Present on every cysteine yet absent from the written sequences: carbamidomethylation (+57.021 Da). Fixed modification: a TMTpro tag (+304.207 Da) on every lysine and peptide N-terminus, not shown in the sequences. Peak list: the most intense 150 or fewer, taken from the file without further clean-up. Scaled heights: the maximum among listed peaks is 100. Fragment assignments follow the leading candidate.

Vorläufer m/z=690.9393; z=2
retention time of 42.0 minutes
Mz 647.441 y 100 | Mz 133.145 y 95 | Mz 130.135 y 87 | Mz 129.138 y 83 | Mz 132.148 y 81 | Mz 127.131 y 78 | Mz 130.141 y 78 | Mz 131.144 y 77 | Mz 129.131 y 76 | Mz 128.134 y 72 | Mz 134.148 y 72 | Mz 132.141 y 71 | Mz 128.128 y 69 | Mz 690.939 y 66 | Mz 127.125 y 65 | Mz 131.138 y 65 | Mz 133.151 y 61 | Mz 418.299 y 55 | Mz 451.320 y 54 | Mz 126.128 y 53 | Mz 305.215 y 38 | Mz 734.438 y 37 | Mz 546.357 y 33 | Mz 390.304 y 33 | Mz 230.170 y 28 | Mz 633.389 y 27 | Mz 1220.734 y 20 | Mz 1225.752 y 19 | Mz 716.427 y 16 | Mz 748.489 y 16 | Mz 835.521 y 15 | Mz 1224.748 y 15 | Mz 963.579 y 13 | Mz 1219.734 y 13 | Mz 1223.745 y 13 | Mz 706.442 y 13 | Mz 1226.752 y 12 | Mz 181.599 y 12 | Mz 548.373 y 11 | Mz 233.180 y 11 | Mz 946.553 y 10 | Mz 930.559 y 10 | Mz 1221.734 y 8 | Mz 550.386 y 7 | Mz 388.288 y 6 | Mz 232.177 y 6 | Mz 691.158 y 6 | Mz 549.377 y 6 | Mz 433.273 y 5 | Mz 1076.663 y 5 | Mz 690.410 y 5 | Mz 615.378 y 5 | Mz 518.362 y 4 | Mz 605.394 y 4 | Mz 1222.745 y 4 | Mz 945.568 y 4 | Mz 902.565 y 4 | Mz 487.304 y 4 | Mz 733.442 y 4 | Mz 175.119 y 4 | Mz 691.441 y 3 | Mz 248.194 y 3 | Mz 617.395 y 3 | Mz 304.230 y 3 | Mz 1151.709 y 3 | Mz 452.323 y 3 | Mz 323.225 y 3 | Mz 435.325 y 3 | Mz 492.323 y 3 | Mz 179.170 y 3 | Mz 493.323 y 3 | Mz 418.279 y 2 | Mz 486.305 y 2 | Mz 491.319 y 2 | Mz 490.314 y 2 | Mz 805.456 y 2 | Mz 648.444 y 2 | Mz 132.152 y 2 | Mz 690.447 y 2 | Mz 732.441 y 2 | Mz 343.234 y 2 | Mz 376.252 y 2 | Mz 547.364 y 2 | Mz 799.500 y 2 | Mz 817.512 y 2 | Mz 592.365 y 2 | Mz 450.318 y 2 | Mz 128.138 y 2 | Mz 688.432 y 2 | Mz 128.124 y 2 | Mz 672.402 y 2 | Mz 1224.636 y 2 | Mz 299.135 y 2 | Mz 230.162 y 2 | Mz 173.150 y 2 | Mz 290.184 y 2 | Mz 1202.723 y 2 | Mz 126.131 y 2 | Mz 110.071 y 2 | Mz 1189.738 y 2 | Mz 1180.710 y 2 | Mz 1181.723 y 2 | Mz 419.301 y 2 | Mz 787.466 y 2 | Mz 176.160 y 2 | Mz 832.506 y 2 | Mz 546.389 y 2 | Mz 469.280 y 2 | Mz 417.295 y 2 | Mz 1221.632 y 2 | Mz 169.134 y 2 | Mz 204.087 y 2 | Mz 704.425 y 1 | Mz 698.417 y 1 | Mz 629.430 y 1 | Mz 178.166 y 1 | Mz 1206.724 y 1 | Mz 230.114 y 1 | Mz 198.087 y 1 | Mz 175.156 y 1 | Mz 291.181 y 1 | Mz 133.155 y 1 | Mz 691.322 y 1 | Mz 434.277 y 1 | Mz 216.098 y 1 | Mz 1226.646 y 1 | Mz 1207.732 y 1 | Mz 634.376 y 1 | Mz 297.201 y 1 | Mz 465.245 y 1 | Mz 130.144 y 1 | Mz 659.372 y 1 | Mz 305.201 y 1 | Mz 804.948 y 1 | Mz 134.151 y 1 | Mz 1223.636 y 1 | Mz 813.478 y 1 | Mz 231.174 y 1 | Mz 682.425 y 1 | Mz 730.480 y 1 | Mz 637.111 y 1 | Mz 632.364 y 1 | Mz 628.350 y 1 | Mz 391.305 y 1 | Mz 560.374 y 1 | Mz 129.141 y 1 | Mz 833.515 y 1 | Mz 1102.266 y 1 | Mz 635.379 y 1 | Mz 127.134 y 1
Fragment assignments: 126.128 reporter, 126.131 reporter, 127.125 reporter, 127.131 reporter, 127.134 reporter, 128.124 reporter, 128.128 reporter, 128.134 reporter, 128.138 reporter, 129.131 reporter, 129.138 reporter, 129.141 reporter, 130.135 reporter, 130.141 reporter, 130.144 reporter, 131.138 reporter, 131.144 reporter, 132.141 reporter, 132.148 reporter, 132.152 reporter, 133.145 reporter, 133.151 reporter, 133.155 reporter, 134.148 reporter, 134.151 reporter, 198.087 int(QS-H2O), 216.098 int(QS), 305.215 tag ion, 390.304 a(1), 391.305 a(1) M+1, 418.299 b(1), 419.301 b(1) M+1, 451.320 y(1), 452.323 y(1) M+1, 518.362 a(2), 546.357 b(2), 547.364 b(2) M+1, 550.386 y(2), 605.394 a(3), 615.378 b(3)-H2O, 629.430 y(3)-H2O, 633.389 b(3), 647.441 y(3), 648.444 y(3) M+1, 682.425 prec-NH3(2+), 690.939 prec(2+), 691.441 prec(2+) M+1, 706.442 a(4), 716.427 b(4)-H2O, 730.480 y(4)-H2O, 734.438 b(4), 748.489 y(4), 813.478 b(5)-H2O, 817.512 y(5)-H2O, 835.521 y(5), 902.565 a(6), 930.559 b(6), 945.568 y(6)-H2O, 946.553 y(6)-NH3, 963.579 y(6)
Top candidate: IQSTPVK, very strong, 99%
Mods: only the fixed ones | Calculated mass: 1379.8633 Da | Bonds covered: 6 of 6 | Protein: Ras-related protein Rab-1A (Rab1a, P62821) | Species: Mus musculus | Measured neutral mass: 1379.864 Da

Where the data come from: The sample is from Mus musculus. Sample conditions: material: liver; mixed channels: liver from 8 mouse strains (129S1/SvImJ, A/J, C57BL/6J, CAST/EiJ, NOD/ShiLtJ, NZO/HlLtJ, PWK/PhJ, WSB/EiJ). Proteins were digested with trypsin. Run on Orbitrap Eclipse, fragmented with HCD.